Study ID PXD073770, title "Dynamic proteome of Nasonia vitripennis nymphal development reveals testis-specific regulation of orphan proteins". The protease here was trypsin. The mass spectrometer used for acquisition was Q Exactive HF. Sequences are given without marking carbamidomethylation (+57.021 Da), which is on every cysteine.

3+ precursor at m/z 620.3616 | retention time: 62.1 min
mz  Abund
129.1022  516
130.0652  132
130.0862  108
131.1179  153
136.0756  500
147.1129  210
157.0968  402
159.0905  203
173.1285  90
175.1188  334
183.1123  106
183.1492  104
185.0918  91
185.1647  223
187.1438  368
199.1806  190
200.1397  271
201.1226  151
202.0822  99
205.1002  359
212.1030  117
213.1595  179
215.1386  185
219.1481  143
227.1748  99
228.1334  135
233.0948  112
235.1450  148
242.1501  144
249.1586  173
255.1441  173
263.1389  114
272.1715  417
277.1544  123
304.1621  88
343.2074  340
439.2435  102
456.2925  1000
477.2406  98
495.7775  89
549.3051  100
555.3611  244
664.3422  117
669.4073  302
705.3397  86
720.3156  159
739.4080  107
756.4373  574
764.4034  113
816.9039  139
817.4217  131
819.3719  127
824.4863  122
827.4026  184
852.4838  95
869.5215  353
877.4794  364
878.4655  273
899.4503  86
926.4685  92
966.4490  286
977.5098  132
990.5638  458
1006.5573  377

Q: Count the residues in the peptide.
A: Residues: 18.

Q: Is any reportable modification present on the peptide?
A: No, there is none to report.

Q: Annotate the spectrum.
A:
* 175.1188 = y1
* 212.1030 = b3
* 255.1441 = y2-NH3
* 272.1715 = y2
* 343.2074 = y3
* 439.2435 = b9^2
* 456.2925 = y4
* 549.3051 = int(PPPEK)
* 555.3611 = y5
* 669.4073 = y6
* 739.4080 = y7-NH3
* 756.4373 = y7
* 764.4034 = b8
* 824.4863 = y15^2
* 852.4838 = y8-NH3
* 869.5215 = y8
* 877.4794 = b9
* 990.5638 = b10

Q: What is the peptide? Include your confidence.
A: GGPPPEKTLILSNVIAPR
Probability correct: 0.99
Could also be: none close

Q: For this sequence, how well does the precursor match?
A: Since the calculated m/z is 620.3632, the error works out to -2.5 ppm.

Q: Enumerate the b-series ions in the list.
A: b3, b8, b9 and b10.

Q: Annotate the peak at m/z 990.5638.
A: The identity of the m/z 990.5638 peak is b10: the first 10 residues (GGPPPEKTLI), charge 1+.

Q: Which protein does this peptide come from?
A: Staphylococcal nuclease domain-containing protein 1 (A0A7M7H6T8), residues 45 to 62 (not unique: other genes encoding it, 1).